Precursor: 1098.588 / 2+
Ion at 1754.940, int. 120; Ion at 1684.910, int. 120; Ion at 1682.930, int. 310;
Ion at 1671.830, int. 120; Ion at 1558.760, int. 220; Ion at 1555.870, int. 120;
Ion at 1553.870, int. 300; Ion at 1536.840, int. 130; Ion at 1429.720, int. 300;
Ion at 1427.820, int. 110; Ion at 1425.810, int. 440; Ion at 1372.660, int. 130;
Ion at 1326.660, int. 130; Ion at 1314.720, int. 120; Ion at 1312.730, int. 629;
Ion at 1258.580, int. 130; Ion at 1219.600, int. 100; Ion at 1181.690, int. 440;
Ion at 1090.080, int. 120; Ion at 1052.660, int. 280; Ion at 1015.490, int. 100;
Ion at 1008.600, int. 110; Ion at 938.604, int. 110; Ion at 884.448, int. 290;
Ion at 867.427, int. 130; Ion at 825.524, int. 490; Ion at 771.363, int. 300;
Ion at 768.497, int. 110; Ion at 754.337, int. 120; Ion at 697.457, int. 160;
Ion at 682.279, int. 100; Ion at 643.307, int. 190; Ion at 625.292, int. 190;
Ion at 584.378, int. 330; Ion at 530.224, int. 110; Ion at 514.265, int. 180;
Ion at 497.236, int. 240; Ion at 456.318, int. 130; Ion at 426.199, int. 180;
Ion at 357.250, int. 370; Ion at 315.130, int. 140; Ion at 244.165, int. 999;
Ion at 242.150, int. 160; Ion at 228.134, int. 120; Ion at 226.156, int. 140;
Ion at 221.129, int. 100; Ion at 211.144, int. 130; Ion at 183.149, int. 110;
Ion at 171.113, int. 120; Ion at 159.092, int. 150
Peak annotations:
y2	244.17
y3	357.25
y4	456.32
y5	584.38
y6	697.46
y7	768.50
y8	825.52
y9	938.60
y11	1181.69
y12	1312.73
y13	1425.81
y14	1553.87
y15	1682.93
b2	171.11
b3	242.15
b6	514.27
b7	643.31
b8	771.36
b9	884.45
b10	1015.49
b12	1258.58
y2-H2O	226.16
y14-NH3	1536.84
b5-NH3	426.20
b6-NH3	497.24
b7-H2O	625.29
b8-NH3	754.34
b9-NH3	867.43
precursor-NH3(2+)	1090.08
LP-CO internal	183.15
LP internal	211.14
NI internal	228.13
NAE internal	315.13
Putative peptide: LGASNAEQLMENIGAIQVLPK (prob. 99%)
PTMs: none
Bonds covered: 15 of 20
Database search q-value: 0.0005
Protein: Voltage-gated potassium channel subunit beta-2 (Kcnab2, P62482)
Protein positions: 322-342
Protein's organism: Mus musculus
Measured neutral mass: 2195.161 Da

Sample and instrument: Organism: Mus musculus. Recorded for this sample: material: brain. The sample was digested using trypsin. Acquisition instrument: Q Exactive.